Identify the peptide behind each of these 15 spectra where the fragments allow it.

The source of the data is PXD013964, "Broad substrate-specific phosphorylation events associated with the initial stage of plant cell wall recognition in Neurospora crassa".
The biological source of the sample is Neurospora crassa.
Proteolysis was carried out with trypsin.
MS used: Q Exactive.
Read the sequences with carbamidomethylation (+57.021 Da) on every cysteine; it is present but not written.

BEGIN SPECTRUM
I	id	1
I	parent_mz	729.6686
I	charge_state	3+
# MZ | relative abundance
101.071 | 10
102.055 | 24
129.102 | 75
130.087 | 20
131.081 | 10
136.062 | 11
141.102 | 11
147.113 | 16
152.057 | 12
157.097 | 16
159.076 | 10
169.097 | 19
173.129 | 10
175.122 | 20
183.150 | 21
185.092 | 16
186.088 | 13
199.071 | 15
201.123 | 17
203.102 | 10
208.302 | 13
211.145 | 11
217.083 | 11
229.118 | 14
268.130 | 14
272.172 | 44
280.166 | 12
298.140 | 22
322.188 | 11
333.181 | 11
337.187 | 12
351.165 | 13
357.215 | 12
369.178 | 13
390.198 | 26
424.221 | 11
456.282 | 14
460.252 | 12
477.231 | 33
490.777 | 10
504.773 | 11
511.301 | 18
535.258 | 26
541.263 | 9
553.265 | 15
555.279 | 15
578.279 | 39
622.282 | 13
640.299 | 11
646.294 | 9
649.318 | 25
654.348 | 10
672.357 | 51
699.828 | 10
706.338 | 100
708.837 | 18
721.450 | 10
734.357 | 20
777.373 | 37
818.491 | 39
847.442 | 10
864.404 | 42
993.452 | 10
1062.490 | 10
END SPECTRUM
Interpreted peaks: no ion series assigned
Best hit: none found

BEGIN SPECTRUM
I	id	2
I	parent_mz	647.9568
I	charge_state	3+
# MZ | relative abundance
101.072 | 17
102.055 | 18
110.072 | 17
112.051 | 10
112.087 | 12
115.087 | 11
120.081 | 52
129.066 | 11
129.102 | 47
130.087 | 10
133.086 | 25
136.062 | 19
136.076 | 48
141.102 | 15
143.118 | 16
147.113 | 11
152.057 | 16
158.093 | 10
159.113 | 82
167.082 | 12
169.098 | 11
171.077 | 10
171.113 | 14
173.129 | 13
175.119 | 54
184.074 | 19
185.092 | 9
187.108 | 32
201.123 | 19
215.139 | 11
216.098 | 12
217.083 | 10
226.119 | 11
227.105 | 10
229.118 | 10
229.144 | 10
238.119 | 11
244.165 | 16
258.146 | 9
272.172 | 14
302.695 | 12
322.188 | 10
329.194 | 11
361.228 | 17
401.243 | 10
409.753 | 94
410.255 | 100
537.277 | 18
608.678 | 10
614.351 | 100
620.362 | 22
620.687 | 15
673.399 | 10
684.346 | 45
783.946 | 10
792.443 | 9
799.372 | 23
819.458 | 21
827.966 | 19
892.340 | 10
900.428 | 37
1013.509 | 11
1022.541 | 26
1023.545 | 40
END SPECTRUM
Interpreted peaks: no ion series assigned
Best hit: none found

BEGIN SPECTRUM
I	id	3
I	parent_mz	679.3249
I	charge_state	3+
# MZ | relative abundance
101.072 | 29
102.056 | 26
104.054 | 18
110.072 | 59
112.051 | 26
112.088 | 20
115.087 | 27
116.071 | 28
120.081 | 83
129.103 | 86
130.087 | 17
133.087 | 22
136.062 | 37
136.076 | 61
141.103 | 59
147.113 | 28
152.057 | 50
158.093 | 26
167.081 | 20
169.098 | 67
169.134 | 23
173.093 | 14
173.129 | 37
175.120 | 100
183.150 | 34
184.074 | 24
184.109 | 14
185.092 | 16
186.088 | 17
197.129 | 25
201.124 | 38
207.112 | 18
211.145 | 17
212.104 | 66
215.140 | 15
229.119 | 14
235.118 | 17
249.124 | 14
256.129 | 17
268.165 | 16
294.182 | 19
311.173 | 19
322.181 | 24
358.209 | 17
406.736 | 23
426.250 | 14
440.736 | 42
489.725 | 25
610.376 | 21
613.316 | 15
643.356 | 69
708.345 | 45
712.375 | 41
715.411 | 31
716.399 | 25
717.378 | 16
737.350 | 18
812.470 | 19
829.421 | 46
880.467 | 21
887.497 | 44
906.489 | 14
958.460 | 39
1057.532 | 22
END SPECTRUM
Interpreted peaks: y1 +R at 175.120 | y5 at 643.356 | y5++ at 322.181 | y1-NH3 at 158.093 | b3-H3PO4 at 311.173 | imm Q at 101.072 | imm E at 102.056 | imm R-NH3 at 112.088 | imm Y at 136.076
Best hit: LQS[+79.9663]NPPERVYEEPNKR
Est. probability: 0.20
Also possible: LTSEMLAVMGGSPDHQSFK via the M+1 peak (0.15)

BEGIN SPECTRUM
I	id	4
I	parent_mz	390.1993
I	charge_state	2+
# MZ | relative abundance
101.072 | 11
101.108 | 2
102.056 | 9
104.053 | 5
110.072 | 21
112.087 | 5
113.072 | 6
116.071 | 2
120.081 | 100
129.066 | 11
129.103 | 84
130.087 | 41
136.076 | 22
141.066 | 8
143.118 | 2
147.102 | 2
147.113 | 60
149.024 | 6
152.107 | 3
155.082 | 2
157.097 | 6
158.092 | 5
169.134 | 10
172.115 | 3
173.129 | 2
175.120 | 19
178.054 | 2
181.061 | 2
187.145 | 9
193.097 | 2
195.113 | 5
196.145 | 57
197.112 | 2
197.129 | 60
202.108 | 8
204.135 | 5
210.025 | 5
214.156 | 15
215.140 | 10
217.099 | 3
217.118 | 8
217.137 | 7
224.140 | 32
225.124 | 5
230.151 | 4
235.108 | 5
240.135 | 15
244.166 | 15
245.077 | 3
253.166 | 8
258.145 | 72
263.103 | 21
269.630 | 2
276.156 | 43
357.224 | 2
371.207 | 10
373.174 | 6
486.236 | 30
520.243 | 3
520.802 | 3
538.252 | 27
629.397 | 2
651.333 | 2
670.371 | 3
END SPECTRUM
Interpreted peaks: no ion series assigned
Best hit: no peptide assigned

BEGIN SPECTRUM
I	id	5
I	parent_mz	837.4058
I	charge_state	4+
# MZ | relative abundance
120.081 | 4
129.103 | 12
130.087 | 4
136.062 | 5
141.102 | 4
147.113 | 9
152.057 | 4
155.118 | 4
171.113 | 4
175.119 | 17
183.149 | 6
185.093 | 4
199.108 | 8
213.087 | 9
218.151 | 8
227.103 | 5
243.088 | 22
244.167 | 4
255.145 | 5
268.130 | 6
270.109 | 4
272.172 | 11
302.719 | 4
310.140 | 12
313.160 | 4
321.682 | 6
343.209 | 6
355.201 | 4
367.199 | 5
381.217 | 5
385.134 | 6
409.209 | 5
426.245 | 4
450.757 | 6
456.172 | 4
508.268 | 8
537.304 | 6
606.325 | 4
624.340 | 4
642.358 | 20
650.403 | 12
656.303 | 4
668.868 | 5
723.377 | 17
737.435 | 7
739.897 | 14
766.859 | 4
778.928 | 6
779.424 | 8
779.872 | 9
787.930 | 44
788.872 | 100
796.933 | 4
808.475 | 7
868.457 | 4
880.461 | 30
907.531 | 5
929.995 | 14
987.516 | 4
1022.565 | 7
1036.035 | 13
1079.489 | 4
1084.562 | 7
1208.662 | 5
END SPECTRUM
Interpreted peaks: no ion series assigned
Best hit: not identified

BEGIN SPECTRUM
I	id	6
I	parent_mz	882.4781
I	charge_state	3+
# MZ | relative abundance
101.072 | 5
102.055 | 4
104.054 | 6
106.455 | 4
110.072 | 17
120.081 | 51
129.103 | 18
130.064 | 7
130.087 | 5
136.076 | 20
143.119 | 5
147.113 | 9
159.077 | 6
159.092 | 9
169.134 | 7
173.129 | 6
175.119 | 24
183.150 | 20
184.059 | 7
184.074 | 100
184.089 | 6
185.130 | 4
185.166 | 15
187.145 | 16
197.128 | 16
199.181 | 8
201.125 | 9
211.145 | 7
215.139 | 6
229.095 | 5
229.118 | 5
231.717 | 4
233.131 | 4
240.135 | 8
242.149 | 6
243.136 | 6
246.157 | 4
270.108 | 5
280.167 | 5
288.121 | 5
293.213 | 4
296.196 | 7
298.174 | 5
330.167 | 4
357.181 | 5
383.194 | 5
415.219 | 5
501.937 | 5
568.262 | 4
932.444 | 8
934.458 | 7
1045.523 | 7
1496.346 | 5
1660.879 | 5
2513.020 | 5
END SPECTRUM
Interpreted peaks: no ion series assigned
Best hit: unknown

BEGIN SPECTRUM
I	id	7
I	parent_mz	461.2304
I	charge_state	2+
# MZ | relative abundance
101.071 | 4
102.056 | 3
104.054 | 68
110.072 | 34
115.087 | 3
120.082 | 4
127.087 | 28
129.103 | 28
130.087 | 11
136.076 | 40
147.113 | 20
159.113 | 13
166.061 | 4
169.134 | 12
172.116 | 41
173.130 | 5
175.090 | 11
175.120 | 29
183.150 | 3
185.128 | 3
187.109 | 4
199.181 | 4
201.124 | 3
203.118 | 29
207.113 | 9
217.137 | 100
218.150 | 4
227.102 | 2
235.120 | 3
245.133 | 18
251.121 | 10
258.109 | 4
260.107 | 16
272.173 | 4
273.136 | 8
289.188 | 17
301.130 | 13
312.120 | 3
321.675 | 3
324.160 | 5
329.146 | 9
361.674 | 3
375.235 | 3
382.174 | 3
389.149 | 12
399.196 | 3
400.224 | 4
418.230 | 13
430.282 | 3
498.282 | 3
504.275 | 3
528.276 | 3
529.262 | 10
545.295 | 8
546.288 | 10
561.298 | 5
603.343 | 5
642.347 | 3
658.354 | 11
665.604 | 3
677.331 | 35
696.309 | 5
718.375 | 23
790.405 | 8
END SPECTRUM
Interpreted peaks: no ion series assigned
Best hit: unknown

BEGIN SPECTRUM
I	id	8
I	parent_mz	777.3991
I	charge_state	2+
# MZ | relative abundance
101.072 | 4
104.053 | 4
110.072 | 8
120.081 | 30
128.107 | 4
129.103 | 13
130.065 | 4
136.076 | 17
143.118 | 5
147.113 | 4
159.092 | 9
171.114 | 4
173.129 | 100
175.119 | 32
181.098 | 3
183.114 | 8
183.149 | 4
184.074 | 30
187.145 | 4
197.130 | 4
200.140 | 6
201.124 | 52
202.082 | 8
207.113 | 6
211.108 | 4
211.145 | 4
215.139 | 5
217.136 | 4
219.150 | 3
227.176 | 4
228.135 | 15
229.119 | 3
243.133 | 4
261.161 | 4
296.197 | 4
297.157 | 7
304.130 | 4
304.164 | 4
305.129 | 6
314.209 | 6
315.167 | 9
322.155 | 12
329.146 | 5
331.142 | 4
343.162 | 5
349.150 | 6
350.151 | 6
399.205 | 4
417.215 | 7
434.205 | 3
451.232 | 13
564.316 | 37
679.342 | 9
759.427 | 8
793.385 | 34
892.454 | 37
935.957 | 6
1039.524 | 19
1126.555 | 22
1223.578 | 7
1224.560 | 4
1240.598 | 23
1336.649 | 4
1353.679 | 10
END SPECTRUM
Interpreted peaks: no ion series assigned
Best hit: none found

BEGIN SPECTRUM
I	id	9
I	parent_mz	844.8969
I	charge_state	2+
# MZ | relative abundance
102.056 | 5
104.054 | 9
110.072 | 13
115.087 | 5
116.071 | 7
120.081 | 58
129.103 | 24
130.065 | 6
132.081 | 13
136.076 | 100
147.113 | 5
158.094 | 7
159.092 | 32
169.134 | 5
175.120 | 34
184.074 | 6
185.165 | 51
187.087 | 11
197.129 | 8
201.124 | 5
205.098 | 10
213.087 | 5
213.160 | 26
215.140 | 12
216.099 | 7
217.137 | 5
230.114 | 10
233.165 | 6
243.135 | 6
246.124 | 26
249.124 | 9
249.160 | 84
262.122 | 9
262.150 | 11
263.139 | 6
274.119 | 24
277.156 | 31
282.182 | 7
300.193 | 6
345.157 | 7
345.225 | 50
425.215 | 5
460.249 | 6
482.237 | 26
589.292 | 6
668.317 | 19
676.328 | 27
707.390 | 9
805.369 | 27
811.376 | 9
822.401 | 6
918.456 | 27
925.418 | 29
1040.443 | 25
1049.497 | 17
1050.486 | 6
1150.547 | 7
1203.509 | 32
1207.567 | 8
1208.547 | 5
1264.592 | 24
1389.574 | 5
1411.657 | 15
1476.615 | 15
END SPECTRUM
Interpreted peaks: no ion series assigned
Best hit: no confident match

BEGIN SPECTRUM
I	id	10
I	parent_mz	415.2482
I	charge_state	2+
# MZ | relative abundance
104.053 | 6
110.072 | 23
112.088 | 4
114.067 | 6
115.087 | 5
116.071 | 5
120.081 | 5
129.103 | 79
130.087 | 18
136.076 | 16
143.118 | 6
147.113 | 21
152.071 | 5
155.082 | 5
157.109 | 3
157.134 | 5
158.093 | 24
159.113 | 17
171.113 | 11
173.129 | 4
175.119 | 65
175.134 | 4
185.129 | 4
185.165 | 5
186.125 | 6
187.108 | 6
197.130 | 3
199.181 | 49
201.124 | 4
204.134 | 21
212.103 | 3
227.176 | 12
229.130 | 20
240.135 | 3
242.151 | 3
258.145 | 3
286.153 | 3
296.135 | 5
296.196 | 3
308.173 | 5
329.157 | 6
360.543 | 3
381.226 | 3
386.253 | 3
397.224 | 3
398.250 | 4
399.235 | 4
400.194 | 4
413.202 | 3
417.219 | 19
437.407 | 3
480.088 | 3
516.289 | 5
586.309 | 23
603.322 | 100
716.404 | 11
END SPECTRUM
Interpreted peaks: y1 +R at 175.119 | y4 +ANG at 417.219 | y5 +V at 516.289 | y6 +S at 603.322 | y7 +I at 716.404 | b2 +II at 227.176 | y1-H2O at 157.109 | y1-NH3 at 158.093 | y3-NH3 at 329.157 | y4-NH3 at 400.194 | b3-H2O at 296.196 | a2 at 199.181 | VA-CO internal at 143.118 | SV-CO internal at 159.113 | VA internal at 171.113 | IS-CO internal at 173.129 | SV internal at 187.108 | IS internal at 201.124 | SVA-H2O internal at 240.135 | SVA internal at 258.145 | imm R-NH3 at 112.088
Best hit: IISVANGR
Est. probability: 0.90
Also possible: none in contention

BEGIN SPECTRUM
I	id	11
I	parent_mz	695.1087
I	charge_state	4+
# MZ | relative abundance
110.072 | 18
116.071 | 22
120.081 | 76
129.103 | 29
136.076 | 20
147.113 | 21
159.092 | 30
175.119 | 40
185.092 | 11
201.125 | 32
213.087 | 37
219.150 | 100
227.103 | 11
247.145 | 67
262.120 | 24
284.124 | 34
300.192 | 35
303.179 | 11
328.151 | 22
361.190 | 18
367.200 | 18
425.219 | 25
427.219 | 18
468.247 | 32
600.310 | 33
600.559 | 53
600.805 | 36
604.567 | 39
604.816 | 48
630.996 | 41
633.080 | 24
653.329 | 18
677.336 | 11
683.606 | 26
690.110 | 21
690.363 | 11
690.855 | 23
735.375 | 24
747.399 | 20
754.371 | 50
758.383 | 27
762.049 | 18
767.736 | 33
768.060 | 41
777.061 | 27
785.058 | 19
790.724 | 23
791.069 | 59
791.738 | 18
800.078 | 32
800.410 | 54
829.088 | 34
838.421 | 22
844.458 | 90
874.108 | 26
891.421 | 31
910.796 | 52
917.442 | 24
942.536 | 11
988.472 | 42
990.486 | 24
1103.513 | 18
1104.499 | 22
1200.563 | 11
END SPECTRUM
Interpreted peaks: no ion series assigned
Best hit: no confident match

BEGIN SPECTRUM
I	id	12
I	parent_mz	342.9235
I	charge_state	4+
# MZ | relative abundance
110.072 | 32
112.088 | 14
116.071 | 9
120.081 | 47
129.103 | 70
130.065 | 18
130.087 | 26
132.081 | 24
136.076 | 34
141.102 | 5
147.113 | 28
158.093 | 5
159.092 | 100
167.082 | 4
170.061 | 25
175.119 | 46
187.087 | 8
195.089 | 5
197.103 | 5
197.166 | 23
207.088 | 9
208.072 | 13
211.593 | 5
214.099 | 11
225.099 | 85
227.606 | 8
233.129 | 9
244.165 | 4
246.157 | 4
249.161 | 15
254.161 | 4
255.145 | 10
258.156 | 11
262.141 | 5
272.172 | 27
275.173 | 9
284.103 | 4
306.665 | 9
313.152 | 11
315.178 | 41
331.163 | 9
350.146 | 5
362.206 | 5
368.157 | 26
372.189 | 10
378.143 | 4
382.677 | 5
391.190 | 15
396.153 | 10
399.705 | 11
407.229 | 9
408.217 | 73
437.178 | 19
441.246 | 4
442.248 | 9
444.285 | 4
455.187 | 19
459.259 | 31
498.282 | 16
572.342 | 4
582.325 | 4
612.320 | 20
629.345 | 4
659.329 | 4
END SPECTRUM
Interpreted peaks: no ion series assigned
Best hit: no peptide assigned

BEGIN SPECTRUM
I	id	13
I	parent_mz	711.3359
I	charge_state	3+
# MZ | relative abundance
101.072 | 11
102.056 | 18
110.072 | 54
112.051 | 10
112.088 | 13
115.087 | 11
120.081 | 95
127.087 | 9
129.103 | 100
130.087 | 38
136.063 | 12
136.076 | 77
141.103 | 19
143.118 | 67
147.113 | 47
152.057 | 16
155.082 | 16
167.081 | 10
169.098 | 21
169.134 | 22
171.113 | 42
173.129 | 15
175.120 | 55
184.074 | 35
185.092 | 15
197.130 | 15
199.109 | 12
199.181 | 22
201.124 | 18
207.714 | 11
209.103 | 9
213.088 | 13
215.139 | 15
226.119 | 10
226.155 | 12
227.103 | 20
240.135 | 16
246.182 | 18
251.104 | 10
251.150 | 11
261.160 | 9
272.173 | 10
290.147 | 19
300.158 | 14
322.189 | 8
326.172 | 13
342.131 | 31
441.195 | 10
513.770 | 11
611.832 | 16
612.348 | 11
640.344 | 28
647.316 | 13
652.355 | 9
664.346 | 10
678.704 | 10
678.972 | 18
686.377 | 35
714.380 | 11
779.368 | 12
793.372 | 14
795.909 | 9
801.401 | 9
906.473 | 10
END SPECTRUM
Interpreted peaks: y1 +K at 147.113 | y2 +V at 246.182 | y3++ +V at 173.129 | y6 +PED at 686.377 | y7 +D at 801.401 | b2 +AV at 171.113 | b3 +E at 300.158 | y1-H2O at 129.103 | y1-NH3 at 130.087 | a2 at 143.118 | AHL internal at 322.189 | DPE internal at 342.131 | imm E at 102.056 | imm H at 110.072
Best hit: AVEAHLEKEGS[+79.9663]VDPEDVVK via the M+1 peak
Est. probability: 0.75
Also possible: none in contention

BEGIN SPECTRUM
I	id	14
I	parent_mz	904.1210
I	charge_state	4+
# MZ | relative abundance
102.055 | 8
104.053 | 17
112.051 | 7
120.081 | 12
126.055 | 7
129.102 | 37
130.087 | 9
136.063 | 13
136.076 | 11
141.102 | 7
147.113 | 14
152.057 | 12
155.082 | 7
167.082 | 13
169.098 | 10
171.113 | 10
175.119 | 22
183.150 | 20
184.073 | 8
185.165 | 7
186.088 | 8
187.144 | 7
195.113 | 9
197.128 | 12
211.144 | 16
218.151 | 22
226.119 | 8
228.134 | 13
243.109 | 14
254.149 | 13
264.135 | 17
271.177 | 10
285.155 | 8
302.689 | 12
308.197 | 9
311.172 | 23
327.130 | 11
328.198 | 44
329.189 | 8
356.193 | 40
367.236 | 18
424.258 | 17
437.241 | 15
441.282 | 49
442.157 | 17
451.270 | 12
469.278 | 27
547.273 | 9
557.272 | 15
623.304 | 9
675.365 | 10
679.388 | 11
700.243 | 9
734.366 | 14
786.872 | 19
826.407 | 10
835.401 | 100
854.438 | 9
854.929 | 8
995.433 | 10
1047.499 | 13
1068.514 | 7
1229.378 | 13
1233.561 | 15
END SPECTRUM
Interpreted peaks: no ion series assigned
Best hit: no peptide assigned

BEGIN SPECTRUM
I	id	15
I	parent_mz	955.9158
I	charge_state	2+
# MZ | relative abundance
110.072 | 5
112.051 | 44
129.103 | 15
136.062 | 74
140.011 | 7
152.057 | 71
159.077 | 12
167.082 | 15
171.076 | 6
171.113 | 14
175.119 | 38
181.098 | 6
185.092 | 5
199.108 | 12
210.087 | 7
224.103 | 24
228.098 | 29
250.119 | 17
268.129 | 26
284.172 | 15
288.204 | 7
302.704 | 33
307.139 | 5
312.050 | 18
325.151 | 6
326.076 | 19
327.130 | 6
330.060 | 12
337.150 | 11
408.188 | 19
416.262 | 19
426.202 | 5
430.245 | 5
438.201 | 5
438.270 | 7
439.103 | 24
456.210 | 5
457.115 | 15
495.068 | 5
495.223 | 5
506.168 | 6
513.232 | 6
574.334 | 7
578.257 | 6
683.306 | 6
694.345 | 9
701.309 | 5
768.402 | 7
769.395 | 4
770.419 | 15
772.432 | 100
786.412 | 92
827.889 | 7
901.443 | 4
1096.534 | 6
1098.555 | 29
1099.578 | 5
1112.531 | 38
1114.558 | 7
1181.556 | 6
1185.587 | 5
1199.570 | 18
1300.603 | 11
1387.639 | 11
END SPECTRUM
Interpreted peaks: no ion series assigned
Best hit: unassigned